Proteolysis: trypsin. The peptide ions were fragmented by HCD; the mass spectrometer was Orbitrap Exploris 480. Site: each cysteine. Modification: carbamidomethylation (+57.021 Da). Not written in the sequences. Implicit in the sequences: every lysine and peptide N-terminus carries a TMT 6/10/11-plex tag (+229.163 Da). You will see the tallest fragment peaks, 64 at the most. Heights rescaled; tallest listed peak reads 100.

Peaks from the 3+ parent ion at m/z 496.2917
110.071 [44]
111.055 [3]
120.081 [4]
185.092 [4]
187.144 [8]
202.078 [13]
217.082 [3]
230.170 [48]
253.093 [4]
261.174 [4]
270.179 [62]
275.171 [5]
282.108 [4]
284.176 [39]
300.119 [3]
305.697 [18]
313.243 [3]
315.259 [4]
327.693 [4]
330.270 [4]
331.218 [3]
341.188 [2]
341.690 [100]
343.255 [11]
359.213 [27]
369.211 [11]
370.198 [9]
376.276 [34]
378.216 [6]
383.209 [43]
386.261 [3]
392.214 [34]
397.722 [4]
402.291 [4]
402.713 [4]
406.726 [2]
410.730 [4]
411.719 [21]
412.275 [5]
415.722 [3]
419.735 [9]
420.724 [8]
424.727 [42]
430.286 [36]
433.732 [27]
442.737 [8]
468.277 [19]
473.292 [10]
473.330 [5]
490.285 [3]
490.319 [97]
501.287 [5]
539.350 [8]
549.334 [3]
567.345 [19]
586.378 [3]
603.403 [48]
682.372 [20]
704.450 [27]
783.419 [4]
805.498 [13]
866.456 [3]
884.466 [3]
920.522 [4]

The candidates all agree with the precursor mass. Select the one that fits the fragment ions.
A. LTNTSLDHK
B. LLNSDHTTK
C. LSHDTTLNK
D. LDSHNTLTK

Candidate C, LSHDTTLNK. A count of matched b and y ions gives 2 for A, 2 for B, 16 for C and 5 for D.

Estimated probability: 0.99
Peak identities: 376.28 = y1; 490.32 = y2; 603.40 = y3; 704.45 = y4; 805.50 = y5; 920.52 = y6; 343.26 = b1; 430.29 = b2; 567.35 = b3; 284.18 = b3++; 682.37 = b4; 341.69 = b4++; 783.42 = b5; 392.21 = b5++; 884.47 = b6; 442.74 = b6++; 473.29 = y2-NH3; 586.38 = y3-NH3; 412.28 = b2-H2O; 549.33 = b3-H2O; 275.17 = b3-H2O++; 383.21 = b5-H2O++; 866.46 = b6-H2O; 433.73 = b6-H2O++; 315.26 = a1; 402.29 = a2; 539.35 = a3; 490.29 = parent-H2O+++; 217.08 = int(DT); 253.09 = int(HD); 110.07 = imm(H); 230.17 = cleaved tag